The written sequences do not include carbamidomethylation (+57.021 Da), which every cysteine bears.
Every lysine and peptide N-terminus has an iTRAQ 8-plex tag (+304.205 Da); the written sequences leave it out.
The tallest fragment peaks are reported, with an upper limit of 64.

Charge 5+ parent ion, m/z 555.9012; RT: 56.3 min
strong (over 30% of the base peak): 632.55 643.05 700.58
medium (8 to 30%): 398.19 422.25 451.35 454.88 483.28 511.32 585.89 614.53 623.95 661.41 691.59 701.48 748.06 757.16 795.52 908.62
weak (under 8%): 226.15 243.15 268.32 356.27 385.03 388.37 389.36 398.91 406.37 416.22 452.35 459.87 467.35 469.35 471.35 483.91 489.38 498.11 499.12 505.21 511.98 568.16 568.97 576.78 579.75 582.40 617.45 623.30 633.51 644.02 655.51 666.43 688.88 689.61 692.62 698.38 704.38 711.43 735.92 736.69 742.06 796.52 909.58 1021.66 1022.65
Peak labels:
- y1, 451.35
- y6++, 483.28
- y8++, 614.53
- y9++, 643.05
- y10++, 700.58
- y11++, 757.16
- y13+++, 585.89
- y15+++, 661.41
- b1, 406.37
- b3, 666.43
- b4, 795.52
- b5, 908.62
- b5++, 454.88
- b6, 1021.66
- b8++, 632.55
- y10-H2O++, 691.59
- y11-H2O++, 748.06
- y1 iso1, 452.35
- b4 iso1, 796.52
- b5 iso1, 909.58
- b6 iso1, 1022.65
Top candidate: TM[+15.9949]LELLNQLDGFDSRGDVK
Probability: 0.99
Modified residues: oxidation on M2; Molecular formula: C106[13C]14H199N31[15N]2O39S; Mass error: -1.4 ppm; Share of listed intensity explained: 61%; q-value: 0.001; Source protein: 26S proteasome regulatory subunit 4 (Psmc1, P62193); Position in protein: 308-326

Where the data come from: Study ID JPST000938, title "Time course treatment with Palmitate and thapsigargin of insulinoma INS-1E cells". The analysed material came from Rattus rattus. Digest: trypsin. MS2 spectra: CID, acquired on LTQ Orbitrap Velos. Low-resolution MS/MS; allow 0.5 m/z on fragment masses.